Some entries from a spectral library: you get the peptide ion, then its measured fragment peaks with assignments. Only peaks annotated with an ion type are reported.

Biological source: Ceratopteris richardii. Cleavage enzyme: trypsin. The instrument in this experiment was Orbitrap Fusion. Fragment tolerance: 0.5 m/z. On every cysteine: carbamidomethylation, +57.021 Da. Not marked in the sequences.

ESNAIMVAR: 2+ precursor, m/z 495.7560
m/z 246.3 (I=77) y2
m/z 313.1 (I=159) b3-18
m/z 345.3 (I=197) y3
m/z 384.2 (I=729) b4-18
m/z 385.1 (I=151) b4-18 isotope
m/z 402.2 (I=63) b4
m/z 476.3 (I=1000) y4
m/z 487.1 (I=816) p-18(2+)
m/z 515.3 (I=72) b5
m/z 589.3 (I=464) y5
m/z 590.4 (I=80) y5 isotope
m/z 660.2 (I=91) y6
m/z 727.4 (I=123) b7-18
m/z 816.3 (I=91) b8
Certainty: near certain, 99%

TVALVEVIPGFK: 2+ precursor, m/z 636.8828
m/z 448.3 (I=1000) y4
m/z 466.3 (I=351) b5-18
m/z 484.3 (I=446) b5
m/z 613.3 (I=237) b6
m/z 627.6 (I=883) p-18(2+)
m/z 660.4 (I=245) y6
m/z 712.5 (I=405) b7
m/z 789.6 (I=716) y7
m/z 790.6 (I=261) y7 isotope
m/z 888.5 (I=519) y8
m/z 889.6 (I=254) y8 isotope
m/z 1072.7 (I=399) y10
Certainty: near certain, 99%